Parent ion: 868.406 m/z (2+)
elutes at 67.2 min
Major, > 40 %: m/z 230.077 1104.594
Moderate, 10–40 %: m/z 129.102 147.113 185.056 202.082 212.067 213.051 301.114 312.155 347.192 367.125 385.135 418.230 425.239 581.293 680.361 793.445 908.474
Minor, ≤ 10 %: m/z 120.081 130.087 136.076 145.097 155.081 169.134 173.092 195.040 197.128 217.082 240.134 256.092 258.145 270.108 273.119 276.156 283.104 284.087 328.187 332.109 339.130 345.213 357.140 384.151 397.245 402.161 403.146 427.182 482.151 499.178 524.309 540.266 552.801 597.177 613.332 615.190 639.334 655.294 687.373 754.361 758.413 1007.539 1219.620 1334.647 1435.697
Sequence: DNATDDPVDLVYAAEK
Posterior probability: 99%
Modifications: none
Elemental formula: C74H114N18O30
Calculated mass: 1734.7948 Da
Protein's organism: Drosophila melanogaster
Precursor neutral mass: 1734.797 Da
Residues whose order the peaks leave open: D1-N2
Annotated peaks: 129.10 y1-H2O; 130.09 y1-NH3; 136.08 immonium Y; 145.10 int(AT-CO); 147.11 y1; 155.08 int(AT-H2O); 169.13 int(PV-CO); 173.09 int(AT); 197.13 int(PV); 202.08 a2; 212.07 b2-H2O; 213.05 b2-NH3; 217.08 int(TD); 230.08 b2; 258.15 y2-H2O; 273.12 a3; 276.16 y2; 283.10 b3-H2O; 284.09 b3-NH3; 301.11 b3; 312.16 int(DPV); 328.19 int(VDL); 332.11 int(TDD); 347.19 y3; 384.15 b4-H2O; 385.14 b4-NH3; 402.16 b4; 403.15 int(ATDD); 418.23 y4; 425.24 int(PVDL); 427.18 int(DDPV); 499.18 b5-H2O; 524.31 int(PVDLV); 552.80 y10++; 581.29 y5; 615.19 b6-NH3; 680.36 y6; 687.37 int(PVDLVY); 793.45 y7; 908.47 y8; 1007.54 y9; 1104.59 y10; 1219.62 y11; 1334.65 y12; 1435.70 y13

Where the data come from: The sample comes from Drosophila melanogaster. For digestion, trypsin was used. Data were collected with HCD fragmentation on Q Exactive.